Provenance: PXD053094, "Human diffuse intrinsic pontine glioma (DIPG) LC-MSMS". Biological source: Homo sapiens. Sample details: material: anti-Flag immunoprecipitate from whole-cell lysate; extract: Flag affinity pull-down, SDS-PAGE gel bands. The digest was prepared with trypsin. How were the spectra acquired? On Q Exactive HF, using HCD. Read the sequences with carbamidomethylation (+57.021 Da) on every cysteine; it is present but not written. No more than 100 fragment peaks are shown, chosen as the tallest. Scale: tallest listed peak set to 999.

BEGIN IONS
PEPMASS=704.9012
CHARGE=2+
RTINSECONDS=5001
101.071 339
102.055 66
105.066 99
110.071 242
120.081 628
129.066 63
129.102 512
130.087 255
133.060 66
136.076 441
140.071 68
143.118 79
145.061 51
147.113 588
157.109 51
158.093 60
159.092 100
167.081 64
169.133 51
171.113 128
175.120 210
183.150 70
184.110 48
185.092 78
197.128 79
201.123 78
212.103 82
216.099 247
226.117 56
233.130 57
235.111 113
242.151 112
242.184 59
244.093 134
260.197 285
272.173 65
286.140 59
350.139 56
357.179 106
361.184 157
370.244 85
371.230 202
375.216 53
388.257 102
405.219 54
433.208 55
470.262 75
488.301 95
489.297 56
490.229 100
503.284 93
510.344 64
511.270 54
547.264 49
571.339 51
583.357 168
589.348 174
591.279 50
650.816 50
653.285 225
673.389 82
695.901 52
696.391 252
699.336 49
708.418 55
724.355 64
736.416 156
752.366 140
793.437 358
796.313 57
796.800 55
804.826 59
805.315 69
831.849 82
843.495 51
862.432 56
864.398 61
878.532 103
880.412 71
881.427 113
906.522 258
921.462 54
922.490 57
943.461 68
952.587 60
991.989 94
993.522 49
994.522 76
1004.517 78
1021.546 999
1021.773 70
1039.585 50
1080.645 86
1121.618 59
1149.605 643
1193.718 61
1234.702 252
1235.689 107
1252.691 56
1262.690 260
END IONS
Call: RFALTFGLDQIK (tentative); or RFALTFGLDQLK (tentative)
Observed mass: 1407.788 Da
Fragment assignments, taking the likeliest candidate: {"147.113": "y1", "260.197": "y2", "388.257": "y3", "503.284": "y4", "673.389": "y6", "1252.691": "y11", "375.216": "b3", "488.301": "b4", "589.348": "b5", "736.416": "b6", "793.437": "b7", "906.522": "b8", "1021.546": "b9", "1149.605": "b10", "1262.690": "b11", "129.102": "y1-H2O", "130.087": "y1-NH3", "370.244": "y3-H2O", "371.230": "y3-NH3", "571.339": "b5-H2O", "1004.517": "b9-NH3", "708.418": "a6", "878.532": "a8", "1121.618": "a10", "1234.702": "a11", "695.901": "p-H2O 2+", "696.391": "p-NH3 2+", "143.118": "int GL-CO", "171.113": "int GL", "216.099": "int DQ-CO", "242.151": "int QI", "244.093": "int DQ", "286.140": "int GLD", "357.179": "int LDQ", "433.208": "int FGLD", "470.262": "int LDQI", "101.071": "Imm-Q", "120.081": "Imm-F"}